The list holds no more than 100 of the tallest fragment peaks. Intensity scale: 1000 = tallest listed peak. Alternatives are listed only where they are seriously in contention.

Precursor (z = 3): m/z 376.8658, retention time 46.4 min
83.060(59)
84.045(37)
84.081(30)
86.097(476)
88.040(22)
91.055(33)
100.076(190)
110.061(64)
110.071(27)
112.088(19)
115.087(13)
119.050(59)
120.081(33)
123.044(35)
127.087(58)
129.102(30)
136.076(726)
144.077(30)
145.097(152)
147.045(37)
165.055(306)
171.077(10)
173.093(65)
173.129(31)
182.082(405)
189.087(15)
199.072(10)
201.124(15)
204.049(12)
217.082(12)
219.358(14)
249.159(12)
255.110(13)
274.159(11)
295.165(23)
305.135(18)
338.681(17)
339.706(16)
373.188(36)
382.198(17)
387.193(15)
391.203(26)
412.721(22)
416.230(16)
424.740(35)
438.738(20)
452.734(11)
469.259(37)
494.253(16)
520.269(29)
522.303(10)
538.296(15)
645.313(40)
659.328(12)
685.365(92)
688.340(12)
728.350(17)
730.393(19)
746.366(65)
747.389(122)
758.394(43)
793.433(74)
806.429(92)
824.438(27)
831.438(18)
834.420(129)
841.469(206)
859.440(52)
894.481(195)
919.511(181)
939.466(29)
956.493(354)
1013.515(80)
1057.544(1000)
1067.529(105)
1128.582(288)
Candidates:
1. ATDRFRSLY (99%)
Mods: none
Chemical formula: C50H77N15O15
Mass error: +2.8 ppm
Explained intensity: 66%
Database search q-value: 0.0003
Protein match: Dystonin (DST, Q03001)
Species: Homo sapiens
Order taken from the database: none
Explained peaks: 182.082: y1, 295.165: y2, 382.198: y3, 538.296: y4, 685.365: y5, 841.469: y6, 956.493: y7, 1057.544: y8, 173.093: b2, 747.389: b6, 834.420: b7, 824.438: y6-17, 412.721: y6-17^2, 939.466: y7-17, 520.269: y8-18^2, 145.097: a2, 806.429: a7, 1128.582: precursor, 173.129: SL-28 internal, 189.087: TD-28 internal, 199.072: TD-18 internal, 201.124: SL internal, 217.082: TD internal, 86.097: Imm-L/I, 88.040: Imm-D, 112.088: Imm-R-17, 120.081: Imm-F, 136.076: Imm-Y

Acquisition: Taxon: Homo sapiens. Sample conditions: extract: MHC class I immunoprecipitated peptides. No digest: the peptides were measured without adding a protease. Measured on orbitrap.